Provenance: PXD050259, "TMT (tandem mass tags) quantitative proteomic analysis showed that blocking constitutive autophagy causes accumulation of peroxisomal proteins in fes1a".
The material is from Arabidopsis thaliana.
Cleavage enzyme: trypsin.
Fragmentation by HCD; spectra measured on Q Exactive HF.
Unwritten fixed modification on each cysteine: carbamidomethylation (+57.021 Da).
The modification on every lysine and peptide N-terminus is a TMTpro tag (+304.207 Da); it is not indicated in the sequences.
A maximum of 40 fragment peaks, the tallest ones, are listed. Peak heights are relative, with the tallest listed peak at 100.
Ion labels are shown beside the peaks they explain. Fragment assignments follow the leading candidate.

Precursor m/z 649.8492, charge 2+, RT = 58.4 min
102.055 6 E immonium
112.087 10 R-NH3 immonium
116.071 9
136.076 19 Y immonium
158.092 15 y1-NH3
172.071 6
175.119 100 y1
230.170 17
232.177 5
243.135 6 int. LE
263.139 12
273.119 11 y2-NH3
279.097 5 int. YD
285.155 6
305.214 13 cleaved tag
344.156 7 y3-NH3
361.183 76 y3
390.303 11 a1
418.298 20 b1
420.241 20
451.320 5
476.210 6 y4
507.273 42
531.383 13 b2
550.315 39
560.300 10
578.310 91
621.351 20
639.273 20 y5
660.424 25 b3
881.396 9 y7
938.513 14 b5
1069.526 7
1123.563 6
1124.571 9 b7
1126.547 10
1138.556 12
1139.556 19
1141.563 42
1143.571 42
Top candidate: LLEYDADR
How sure: 0.99
Mods: only the fixed ones
Formula: C51[13C]7H92N12[15N]2O19
Calculated mass: 1297.6839 Da
Precursor mass error: -0.0 ppm
Matched intensity: 49%
Cleavages seen: 6 of 7
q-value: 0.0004
Measured neutral mass: 1297.684 Da
Order not shown by the fragments: A6-D7